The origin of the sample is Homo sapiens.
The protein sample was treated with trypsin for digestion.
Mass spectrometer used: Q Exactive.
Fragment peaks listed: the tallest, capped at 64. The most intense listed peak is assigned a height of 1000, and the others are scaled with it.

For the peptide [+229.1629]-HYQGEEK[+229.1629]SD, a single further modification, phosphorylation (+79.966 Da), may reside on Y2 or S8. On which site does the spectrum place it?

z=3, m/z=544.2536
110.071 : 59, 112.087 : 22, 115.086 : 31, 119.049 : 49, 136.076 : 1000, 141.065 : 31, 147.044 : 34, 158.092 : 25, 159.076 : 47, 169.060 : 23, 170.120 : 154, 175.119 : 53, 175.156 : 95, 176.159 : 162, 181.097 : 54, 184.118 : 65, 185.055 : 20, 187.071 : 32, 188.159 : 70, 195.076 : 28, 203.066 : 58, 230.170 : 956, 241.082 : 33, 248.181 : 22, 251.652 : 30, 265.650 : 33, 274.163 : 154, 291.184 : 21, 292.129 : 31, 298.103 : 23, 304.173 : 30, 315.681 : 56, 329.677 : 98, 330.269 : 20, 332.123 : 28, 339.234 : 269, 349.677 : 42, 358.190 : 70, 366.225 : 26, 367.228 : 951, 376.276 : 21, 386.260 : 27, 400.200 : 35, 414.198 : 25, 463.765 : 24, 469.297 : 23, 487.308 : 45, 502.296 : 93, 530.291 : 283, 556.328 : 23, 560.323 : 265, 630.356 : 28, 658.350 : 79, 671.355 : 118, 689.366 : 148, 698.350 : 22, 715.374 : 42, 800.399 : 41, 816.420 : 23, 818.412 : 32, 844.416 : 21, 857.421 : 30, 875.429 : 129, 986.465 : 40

Putting the modification on S8 matches b3²⁺ at 329.677, b2 at 530.291 and b3 at 658.350; putting it on Y2 does not. The modified residue is S8: [+229.1629]-HYQGEEK[+229.1629]S[+79.9663]D.

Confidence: firm
Fragment ions: 367.228 b1, 184.118 b1²⁺, 530.291 b2, 265.650 b2²⁺, 658.350 b3, 329.677 b3²⁺, 715.374 b4, 358.190 b4²⁺, 844.416 b5, 203.066 y2-H3PO4, 560.323 y3-H3PO4, 689.366 y4-H3PO4, 818.412 y5-H3PO4, 875.429 y6-H3PO4, 698.350 b4-NH3, 349.677 b4-NH3²⁺, 414.198 b5-NH3²⁺, 339.234 a1, 502.296 a2, 630.356 a3, 816.420 a5, 159.076 internal GE-CO, 169.060 internal GE-H2O, 187.071 internal GE, 292.129 internal YQ, 469.297 internal EK[+229.1629]-H2O, 487.308 internal EK[+229.1629], 110.071 Imm-H, 136.076 Imm-Y, 230.170 intact tag